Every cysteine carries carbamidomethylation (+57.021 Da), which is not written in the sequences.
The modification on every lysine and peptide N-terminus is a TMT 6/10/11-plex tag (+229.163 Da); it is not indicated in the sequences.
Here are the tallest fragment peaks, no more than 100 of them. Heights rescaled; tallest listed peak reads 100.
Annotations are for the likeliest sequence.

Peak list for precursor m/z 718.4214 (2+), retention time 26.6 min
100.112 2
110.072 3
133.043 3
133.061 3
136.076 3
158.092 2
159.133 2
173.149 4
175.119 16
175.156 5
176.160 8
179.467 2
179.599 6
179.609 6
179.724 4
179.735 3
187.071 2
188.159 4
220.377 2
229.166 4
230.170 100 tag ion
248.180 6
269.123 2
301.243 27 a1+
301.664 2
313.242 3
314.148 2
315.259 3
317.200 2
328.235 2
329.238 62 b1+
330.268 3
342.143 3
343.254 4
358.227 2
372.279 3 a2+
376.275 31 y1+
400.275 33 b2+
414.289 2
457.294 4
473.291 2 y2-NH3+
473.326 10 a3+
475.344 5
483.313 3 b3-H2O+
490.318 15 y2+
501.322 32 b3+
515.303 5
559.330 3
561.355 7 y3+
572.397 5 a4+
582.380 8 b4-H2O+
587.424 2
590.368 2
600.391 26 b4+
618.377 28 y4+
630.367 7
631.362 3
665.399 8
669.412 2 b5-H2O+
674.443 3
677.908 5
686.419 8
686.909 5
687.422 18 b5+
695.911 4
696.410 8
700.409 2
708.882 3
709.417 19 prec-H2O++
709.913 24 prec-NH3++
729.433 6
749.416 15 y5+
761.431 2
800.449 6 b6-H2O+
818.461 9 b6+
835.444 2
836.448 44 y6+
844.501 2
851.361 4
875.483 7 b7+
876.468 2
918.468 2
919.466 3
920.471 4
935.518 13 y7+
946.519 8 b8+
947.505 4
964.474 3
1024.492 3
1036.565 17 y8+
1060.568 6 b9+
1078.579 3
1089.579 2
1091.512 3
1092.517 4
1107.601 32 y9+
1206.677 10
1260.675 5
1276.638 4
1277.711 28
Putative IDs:
1) VATVSMGANK, 0.99
Molecular formula: C56[13C]8H112N14[15N]2O18S; Error: +0.8 ppm; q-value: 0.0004; Protein's organism: Oceanidesulfovibrio marinus; Specificity: one end was not made by the enzyme

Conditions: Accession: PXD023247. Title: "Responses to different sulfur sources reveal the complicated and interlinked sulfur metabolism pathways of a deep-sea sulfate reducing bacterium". The biological source of the sample is Oceanidesulfovibrio marinus. Experimental condition: run type: fraction series; strain: CS1; material: cells. enzyme=trypsin. Spectra were acquired by HCD fragmentation; the instrument was Q Exactive Plus.